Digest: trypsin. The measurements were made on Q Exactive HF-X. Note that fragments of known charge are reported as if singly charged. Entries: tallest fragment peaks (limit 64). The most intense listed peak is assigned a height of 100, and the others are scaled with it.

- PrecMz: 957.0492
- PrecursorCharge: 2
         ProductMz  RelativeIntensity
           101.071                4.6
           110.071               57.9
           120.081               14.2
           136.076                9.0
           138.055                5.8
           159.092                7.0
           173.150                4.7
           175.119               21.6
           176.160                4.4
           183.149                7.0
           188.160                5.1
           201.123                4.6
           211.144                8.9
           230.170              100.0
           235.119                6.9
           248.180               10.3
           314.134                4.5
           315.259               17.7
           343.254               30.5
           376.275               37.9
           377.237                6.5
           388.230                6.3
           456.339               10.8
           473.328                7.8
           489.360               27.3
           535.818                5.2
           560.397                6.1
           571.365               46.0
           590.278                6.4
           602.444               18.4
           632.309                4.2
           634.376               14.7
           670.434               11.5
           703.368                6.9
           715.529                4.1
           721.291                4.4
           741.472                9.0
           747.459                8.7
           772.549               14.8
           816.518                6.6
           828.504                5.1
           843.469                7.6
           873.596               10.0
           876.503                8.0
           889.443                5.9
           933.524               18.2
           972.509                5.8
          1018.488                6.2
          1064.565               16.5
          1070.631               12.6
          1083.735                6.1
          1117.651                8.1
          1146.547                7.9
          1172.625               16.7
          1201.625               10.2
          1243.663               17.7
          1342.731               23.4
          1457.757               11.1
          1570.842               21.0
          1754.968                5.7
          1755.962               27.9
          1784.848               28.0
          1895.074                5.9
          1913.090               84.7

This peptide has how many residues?
Residues: 15.

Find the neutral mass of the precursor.
1912.084 Da, calculated as (m/z − 1.00728) × 2.

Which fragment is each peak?
175.119 -> y1; 388.230 -> y3; 843.469 -> y7; 972.509 -> y8; 1172.625 -> y10; 1243.663 -> y11; 1342.731 -> y12; 1457.757 -> y13; 1570.842 -> y14; 343.254 -> b1; 456.339 -> b2; 571.365 -> b3; 670.434 -> b4; 741.472 -> b5; 828.504 -> b6; 1070.631 -> b8; 315.259 -> a1; 1913.090 -> precursor; 230.170 -> cleaved tag

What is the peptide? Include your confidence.
[TMT6plex]-ILDVASLEVLNEVNR - confident

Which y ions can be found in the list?
y1, y3, y7, y8, y10, y11, y12, y13 and y14.

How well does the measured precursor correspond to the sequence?
Error +0.3 ppm vs. calculated m/z 957.0489.

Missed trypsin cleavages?
No missed cleavages.

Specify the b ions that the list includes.
b1, b2, b3, b4, b5, b6 and b8.